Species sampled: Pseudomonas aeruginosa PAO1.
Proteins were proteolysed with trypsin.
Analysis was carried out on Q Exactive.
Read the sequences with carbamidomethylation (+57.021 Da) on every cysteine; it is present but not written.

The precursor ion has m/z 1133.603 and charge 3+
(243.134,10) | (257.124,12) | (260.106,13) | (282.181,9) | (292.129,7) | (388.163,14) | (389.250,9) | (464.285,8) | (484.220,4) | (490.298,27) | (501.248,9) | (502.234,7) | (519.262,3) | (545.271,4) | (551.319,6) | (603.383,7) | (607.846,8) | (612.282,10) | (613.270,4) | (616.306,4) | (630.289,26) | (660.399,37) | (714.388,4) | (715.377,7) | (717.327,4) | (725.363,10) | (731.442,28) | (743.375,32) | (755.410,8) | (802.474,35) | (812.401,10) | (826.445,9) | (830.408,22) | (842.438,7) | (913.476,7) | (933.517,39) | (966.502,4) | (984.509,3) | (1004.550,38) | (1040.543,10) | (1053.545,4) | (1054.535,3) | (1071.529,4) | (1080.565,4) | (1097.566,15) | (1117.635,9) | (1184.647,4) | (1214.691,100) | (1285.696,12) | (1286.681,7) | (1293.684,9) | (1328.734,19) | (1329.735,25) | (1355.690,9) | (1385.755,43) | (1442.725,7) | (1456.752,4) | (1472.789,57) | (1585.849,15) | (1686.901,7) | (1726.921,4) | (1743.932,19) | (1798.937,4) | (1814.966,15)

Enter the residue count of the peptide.
It has 33 residues.

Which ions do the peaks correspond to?
389.25 [y3], 490.30 [y4], 603.38 [y5], 660.40 [y6], 731.44 [y7], 802.47 [y8], 933.52 [y9], 1004.55 [y10], 1117.64 [y11], 1214.69 [y12], 607.85 [y12^2], 1328.73 [y13], 1385.76 [y14], 1472.79 [y15], 1585.85 [y16], 1686.90 [y17], 1743.93 [y18], 1814.97 [y19], 1053.55 [y21^2], 243.13 [b2], 502.23 [b4], 630.29 [b5], 743.38 [b6], 830.41 [b7], 1040.54 [b9], 1097.57 [b10], 1293.68 [b12], 1456.75 [b13], 1726.92 [y18-NH3], 484.22 [b4-H2O], 612.28 [b5-H2O], 613.27 [b5-NH3], 725.36 [b6-H2O], 812.40 [b7-H2O], 715.38 [a6], 257.12 [int(QQ)], 260.11 [int(MQ)], 282.18 [int(PLA)], 292.13 [int(YQ)], 388.16 [int(MQQ)], 464.29 [int(PLGPV)], 501.25 [int(IMQQ)], 616.31 [int(PVYQAG)], 1329.74 [y13 iso1]

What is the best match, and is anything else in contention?
EIMQQISPLGPVYQAGTLSGNPLAMAAGLTTLR
Match probability: 99%
Not ruled out: none found

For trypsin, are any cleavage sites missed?
No, none.

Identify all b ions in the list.
b2, b4, b5, b6, b7, b9, b10, b12 and b13.